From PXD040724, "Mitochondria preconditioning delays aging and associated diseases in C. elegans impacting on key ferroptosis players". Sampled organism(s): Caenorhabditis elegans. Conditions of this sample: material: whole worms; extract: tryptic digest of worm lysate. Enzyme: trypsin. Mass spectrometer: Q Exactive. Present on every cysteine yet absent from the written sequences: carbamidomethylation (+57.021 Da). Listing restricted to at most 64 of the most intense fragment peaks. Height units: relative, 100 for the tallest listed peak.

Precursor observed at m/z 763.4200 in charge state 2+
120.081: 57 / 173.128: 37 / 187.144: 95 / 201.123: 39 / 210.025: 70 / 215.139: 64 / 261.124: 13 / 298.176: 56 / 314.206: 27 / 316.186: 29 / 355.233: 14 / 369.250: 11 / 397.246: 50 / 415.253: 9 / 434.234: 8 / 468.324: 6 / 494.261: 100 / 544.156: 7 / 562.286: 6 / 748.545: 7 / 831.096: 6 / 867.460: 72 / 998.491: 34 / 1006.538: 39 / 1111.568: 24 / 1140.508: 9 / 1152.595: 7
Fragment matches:
ion	m/z
internal TV-28	173.128
a2	187.144
internal TV	201.123
b2	215.139
internal PY	261.124
b3-18	298.176
internal ITV	314.206
b3	316.186
b4-18	397.246
b4	415.253
y7^2	434.234
y4	494.261
y7	867.460
y8	998.491
Suggested sequence: TITVIMPYLPYSK, 99%
Calculated monoisotopic mass: 1524.8262 Da | Matched intensity: 71% | Bond coverage: 6 of 12 | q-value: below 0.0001 | Protein: Ribose-phosphate pyrophosphokinase N-terminal domain-containing protein (CELE_W04G3.5, Q23166) | Position in protein: 91-103 | Taxon: Caenorhabditis elegans | Stretches of unproven order: T1-I2, P7-L9, P10-K13